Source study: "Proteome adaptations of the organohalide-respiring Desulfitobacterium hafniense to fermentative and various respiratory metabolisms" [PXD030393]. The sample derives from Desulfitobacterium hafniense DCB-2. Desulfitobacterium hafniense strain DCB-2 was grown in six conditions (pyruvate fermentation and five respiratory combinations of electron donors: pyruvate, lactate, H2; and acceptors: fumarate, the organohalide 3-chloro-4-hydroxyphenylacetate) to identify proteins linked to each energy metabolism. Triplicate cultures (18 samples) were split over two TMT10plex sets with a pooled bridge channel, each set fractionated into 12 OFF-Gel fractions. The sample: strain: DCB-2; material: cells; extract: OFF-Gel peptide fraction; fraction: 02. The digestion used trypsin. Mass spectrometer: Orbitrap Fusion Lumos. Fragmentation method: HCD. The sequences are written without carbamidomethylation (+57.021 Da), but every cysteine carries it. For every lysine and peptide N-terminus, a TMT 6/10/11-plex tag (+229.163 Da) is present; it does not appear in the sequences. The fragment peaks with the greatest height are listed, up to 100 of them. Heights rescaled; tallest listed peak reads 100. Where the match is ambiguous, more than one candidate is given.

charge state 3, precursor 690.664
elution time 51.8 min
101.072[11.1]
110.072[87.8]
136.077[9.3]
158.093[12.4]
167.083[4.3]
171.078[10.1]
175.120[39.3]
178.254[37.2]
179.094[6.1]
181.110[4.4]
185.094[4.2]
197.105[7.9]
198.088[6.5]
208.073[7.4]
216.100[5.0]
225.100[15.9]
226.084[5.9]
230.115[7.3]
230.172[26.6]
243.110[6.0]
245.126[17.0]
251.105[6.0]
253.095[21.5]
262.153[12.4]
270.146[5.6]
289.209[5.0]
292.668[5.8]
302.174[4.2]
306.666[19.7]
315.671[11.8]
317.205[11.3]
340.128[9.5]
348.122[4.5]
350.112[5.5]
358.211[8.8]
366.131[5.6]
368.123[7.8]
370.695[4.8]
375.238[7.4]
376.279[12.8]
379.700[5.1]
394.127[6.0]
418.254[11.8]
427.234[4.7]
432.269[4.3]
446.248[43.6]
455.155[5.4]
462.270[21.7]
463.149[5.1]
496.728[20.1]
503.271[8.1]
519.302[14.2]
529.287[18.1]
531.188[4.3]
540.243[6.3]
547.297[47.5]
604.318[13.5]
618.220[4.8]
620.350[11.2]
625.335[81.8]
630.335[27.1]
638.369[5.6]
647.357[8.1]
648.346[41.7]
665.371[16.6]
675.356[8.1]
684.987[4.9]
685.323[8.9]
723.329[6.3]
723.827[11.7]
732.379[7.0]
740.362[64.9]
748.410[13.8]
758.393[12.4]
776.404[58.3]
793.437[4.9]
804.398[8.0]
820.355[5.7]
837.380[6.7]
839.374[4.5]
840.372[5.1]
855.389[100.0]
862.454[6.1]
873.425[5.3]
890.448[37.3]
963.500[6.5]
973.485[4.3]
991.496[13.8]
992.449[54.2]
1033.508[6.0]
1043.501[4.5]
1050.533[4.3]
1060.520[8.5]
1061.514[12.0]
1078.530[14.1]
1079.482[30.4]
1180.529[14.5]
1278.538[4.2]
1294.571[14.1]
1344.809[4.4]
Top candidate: SETTQNTSHDDYSLSR, 0.99
Mods: only the fixed ones
Calculated mass: 2068.9500 Da
Explained intensity: 80%
Bond coverage: 15 of 15
Organism: Desulfitobacterium hafniense
Observed mass: 2068.970 Da
Order not fixed by the main ion series: none
Annotation: {"101.072": "Imm-Q", "110.072": "Imm-H", "136.077": "Imm-Y", "158.093": "y1-NH3+", "175.120": "y1+", "197.105": "int. SH-CO", "198.088": "int. NT-H2O", "216.100": "int. NT", "225.100": "int. SH", "230.115": "int. TQ", "230.172": "whole tag", "243.110": "int. QN", "245.126": "y2-NH3+", "251.105": "int. YS", "253.095": "int. HD", "262.153": "y2+", "289.209": "a1+", "317.205": "b1+", "340.128": "int. SHD", "348.122": "int. DYS-H2O", "358.211": "y3-NH3+", "366.131": "int. DYS", "368.123": "int. HDD", "375.238": "y3+", "394.127": "int. DDY", "418.254": "a2+", "446.248": "b2+", "455.155": "int. SHDD", "462.270": "y4+", "496.728": "y8++", "519.302": "a3+", "529.287": "b3-H2O+", "531.188": "int. HDDY", "540.243": "y9++", "547.297": "b3+", "620.350": "a4+", "625.335": "y5+", "630.335": "b4-H2O+", "648.346": "b4+", "684.987": "parent-NH3+++", "685.323": "parent-NH3+++ M+1", "723.329": "b11++", "740.362": "y6+", "748.410": "a5+", "758.393": "b5-H2O+", "776.404": "b5+", "837.380": "y7-H2O+", "839.374": "b13-H2O++", "855.389": "y7+", "862.454": "a6+", "873.425": "b6-NH3+", "890.448": "b6+", "963.500": "a7+", "973.485": "b7-H2O+", "991.496": "b7+", "992.449": "y8+", "1050.533": "a8+", "1060.520": "b8-H2O+", "1078.530": "b8+", "1079.482": "y9+", "1180.529": "y10+", "1294.571": "y11+"}